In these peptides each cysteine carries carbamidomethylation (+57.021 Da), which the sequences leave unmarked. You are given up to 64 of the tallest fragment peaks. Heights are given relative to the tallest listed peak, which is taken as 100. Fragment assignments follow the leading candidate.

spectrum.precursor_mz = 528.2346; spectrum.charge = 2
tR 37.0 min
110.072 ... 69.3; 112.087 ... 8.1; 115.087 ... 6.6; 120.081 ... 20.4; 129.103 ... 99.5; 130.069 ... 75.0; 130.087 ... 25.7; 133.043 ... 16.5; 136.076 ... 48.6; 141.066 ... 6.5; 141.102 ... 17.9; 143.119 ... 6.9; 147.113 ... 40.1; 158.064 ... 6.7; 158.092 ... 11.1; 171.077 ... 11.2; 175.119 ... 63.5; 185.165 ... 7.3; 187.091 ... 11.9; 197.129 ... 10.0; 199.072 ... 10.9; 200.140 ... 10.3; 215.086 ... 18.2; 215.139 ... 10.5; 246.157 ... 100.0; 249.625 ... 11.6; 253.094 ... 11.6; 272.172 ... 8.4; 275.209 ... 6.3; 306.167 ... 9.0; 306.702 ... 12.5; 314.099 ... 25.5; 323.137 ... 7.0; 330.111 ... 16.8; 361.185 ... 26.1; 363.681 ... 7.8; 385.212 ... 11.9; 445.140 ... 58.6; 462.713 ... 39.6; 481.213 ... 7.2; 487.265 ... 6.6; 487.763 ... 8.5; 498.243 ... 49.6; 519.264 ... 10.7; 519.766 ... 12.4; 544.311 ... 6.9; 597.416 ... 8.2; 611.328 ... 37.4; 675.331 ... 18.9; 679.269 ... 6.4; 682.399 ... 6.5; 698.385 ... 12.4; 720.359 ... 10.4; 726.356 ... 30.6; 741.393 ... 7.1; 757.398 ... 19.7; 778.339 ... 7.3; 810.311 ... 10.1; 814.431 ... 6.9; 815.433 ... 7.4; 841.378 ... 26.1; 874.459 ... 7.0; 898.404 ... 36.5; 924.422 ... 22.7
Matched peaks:
y1	175.119
y2	246.157
y3	361.185
y4	498.243
y4²⁺	249.625
y5	611.328
y5²⁺	306.167
y6	726.356
y6²⁺	363.681
y7	841.378
y8	898.404
b1	158.064
b2	215.086
b3	330.111
b4	445.140
b7	810.311
y1-NH3	158.092
y4-NH3	481.213
a1	130.069
a2	187.091
int(HD)	253.094
H immonium	110.072
R-NH3 immonium	112.087
Candidate: [Delta:H(2)C(2)]-MGDDLHDAR
Match probability: 85%
Other possibilities: none in contention
Mods: an acetaldehyde adduct on the N-terminus
Calculated mass: 1054.4502 Da
Precursor error: +4.2 ppm
Cleavages seen: 8 of 8
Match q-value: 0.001
Protein match: Paramyosin (100174848, B3VTP0)
Order not fixed by the main ion series: none

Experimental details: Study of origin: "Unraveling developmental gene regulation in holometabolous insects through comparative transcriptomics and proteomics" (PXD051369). Species: Bombyx mori. Sample details: material: whole animal; time: pupa, day 3 post-pupation; stage: pupa. Cleaved with trypsin. Run on Orbitrap Exploris 480, fragmented with HCD.